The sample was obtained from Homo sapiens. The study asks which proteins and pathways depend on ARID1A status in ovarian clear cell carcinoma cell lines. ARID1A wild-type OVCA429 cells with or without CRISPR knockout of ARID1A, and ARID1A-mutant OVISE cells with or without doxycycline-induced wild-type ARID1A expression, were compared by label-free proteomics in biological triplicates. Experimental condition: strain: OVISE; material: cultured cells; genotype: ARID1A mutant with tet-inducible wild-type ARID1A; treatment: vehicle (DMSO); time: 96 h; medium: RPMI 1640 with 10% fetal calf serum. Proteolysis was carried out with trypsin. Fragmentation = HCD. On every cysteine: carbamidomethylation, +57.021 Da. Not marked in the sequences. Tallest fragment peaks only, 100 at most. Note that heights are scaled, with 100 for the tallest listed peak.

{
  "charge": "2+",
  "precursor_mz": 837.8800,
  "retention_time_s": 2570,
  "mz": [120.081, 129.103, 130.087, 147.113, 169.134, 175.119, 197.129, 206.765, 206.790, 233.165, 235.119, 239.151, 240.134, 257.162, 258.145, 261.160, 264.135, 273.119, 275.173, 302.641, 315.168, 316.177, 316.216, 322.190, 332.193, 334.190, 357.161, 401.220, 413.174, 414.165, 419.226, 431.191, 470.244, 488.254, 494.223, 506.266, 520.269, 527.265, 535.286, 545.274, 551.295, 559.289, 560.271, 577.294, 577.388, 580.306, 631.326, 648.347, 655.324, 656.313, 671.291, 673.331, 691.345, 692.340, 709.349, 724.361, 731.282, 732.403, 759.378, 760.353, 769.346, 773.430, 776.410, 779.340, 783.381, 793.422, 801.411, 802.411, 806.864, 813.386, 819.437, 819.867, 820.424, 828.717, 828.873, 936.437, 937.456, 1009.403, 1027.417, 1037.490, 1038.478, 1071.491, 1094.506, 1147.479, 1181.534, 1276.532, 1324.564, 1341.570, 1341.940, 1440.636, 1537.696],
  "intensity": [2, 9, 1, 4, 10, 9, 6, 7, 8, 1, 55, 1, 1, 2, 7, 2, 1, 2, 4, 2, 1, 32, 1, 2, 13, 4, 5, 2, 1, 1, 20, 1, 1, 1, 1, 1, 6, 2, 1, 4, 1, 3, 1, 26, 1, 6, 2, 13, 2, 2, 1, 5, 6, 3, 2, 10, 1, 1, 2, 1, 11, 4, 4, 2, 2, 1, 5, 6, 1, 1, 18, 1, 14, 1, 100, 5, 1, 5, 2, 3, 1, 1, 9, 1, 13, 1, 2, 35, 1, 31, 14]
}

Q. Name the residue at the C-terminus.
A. Arginine [R].

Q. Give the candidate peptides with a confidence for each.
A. HPVCSGTCQPTQFR
Estimated probability: 99%

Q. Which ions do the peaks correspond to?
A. 828.873 is parent-H2O^2, 235.119 is b2, 1341.570 is y11, 316.177 is b3-H2O, 1440.636 is y12, 1537.696 is y13, 648.347 is y5, 1181.534 is y10, 769.346 is y13^2, 169.134 is internal-PV-CO, 175.119 is y1, 1094.506 is y9, 197.129 is internal-PV, 1009.403 is b9-H2O, 936.437 is y7, 357.161 is internal-PVC, 334.190 is b3, 776.410 is y6, 1037.490 is y8, 1027.417 is b9, 322.190 is y2, 120.081 is immonium F, 631.326 is y5-NH3, 1324.564 is y11-NH3, 759.378 is y6-NH3, 494.223 is b4, 671.291 is y11^2, 760.353 is y13-H2O^2, 551.295 is y4

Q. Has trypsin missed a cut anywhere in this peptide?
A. Missed cleavages: none.

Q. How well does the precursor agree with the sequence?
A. Theory gives m/z 837.8774; the error is then +3.1 ppm.

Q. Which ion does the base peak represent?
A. m/z 828.873 is labelled parent-H2O^2, which refers to the whole peptide after loss of water.